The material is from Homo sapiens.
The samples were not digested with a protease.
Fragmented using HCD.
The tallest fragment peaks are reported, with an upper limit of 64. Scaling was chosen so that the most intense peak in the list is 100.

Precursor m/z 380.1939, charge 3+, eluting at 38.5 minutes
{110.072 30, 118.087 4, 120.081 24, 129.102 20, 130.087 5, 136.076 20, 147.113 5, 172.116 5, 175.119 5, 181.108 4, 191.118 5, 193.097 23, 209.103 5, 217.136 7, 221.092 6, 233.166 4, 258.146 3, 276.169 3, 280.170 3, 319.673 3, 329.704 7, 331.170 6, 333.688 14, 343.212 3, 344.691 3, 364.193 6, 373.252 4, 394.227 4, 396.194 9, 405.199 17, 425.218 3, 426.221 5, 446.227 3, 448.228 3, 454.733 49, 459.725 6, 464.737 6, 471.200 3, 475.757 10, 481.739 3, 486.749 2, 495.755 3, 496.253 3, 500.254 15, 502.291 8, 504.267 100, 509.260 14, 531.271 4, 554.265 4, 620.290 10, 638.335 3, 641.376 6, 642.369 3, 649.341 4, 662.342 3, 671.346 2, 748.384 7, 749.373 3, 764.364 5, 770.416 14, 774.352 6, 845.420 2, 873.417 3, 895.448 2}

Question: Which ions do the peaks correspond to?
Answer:
m/z 118.087: y1
m/z 373.252: y3
m/z 502.291: y4
m/z 329.704: y5^2+
m/z 394.227: y6^2+
m/z 475.757: y7^2+
m/z 504.267: y8^2+
m/z 641.376: y5-17
m/z 770.416: y6-17
m/z 495.755: y8-17^2+
m/z 136.076: imm. Y
m/z 496.253: y8-17^2+ iso1

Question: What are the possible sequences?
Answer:
- MGYERERVV (firm)

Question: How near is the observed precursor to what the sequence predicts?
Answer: Using the theoretical m/z of 380.1940, one obtains an error of -0.2 ppm.

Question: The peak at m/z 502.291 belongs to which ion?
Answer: m/z 502.291 is labelled y4, which refers to the last 4 residues (ERVV), charge 1+.

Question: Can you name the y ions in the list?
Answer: y1, y3, y4, y5, y6, y7 and y8.

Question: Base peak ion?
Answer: The ion at m/z 504.267 is y8^2+, corresponding to the last 8 residues (GYERERVV), charge 2+.